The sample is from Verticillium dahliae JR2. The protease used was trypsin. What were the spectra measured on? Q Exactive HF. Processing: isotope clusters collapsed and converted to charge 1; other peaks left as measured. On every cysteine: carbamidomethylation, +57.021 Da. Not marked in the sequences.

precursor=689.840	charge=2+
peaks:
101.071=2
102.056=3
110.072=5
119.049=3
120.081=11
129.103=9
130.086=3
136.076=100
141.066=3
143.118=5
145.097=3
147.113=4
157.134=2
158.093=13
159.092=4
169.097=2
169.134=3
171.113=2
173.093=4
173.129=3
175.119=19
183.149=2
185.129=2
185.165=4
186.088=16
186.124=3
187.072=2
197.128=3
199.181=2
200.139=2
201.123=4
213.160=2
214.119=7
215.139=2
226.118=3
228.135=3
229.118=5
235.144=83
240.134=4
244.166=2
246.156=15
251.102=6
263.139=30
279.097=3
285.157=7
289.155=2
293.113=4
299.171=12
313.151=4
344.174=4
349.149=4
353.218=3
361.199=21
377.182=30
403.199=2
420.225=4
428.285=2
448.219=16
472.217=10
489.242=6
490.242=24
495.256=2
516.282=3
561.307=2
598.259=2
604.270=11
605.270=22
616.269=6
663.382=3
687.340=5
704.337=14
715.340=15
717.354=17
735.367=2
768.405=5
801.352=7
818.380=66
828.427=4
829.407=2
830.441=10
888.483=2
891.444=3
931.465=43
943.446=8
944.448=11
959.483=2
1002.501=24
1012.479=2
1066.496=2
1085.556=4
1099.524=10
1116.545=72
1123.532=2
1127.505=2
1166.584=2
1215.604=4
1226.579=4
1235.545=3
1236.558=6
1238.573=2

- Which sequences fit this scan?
  1. YVNAINVDEWR - almost certain, 99%

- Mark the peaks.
  102.056 immonium E; 136.076 immonium Y; 157.134 AI-CO internal; 158.093 y1-NH3; 159.092 immonium W; 175.119 y1; 185.129 AI internal; 186.088 NA internal; 186.124 VN-CO internal; 200.139 IN-CO internal; 214.119 VN internal; 228.135 IN internal; 235.144 a2; 263.139 b2; 285.157 VNA internal; 299.171 NAI internal; 344.174 y2-NH3; 361.199 y2; 377.182 b3; 420.225 a4; 448.219 b4; 490.242 y3; 561.307 b5; 605.270 y4; 704.337 y5; 801.352 y6-NH3; 818.380 y6; 931.465 y7; 1002.501 y8; 1099.524 y9-NH3; 1116.545 y9; 1215.604 y10

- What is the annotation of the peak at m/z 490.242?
  That's y3 at m/z 490.242, in other words the last 3 residues (EWR), charge 1+.

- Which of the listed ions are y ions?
  y1, y2, y3, y4, y5, y6, y7, y8, y9 and y10.